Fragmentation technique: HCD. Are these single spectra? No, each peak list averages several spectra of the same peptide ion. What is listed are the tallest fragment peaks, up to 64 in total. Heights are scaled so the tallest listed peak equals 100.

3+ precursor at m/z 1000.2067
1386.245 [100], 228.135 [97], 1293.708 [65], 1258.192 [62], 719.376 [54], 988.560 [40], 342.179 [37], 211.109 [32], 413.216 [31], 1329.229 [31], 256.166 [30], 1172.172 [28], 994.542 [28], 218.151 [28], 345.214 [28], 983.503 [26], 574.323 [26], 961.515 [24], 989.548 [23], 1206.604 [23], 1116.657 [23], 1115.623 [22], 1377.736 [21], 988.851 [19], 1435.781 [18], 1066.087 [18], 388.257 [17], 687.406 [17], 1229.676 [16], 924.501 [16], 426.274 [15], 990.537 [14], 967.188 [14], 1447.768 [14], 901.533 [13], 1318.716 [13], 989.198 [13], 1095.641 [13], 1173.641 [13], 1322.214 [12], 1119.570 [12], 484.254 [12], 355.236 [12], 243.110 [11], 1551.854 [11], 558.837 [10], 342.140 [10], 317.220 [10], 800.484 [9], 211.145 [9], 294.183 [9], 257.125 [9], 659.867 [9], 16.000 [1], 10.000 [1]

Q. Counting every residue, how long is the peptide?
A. The peptide is 29 residues long.

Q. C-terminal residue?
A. K, that is, lysine.

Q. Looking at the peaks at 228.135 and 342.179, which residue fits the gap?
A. Gap 114.044: asparagine (N), residue mass 114.043.

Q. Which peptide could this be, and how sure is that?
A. VQNAAGDIVSLRDVIESDKSTLLGEAVAK [99%]

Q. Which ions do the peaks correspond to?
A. 211.109 (b2-NH3+); 218.151 (y2+); 228.135 (b2+); 243.110 (internal QN); 257.125 (internal NAA); 317.220 (y3+); 342.179 (b3+); 388.257 (y4+); 413.216 (b4+); 484.254 (b5+); 558.837 (y11++); 574.323 (y6+); 659.867 (y13++); 687.406 (y7+); 800.484 (y8+); 901.533 (y9+); 924.501 (y27+++); 967.188 (y28+++); 994.542 (precursor-NH3+++); 1066.087 (y20++); 1115.623 (y21++); 1116.657 (y11+); 1172.172 (y22++); 1229.676 (y23++); 1258.192 (y24++); 1293.708 (y25++); 1318.716 (y13+); 1329.229 (y26++); 1377.736 (y27-NH3++); 1386.245 (y27++); 1447.768 (y14+); 1551.854 (b15+)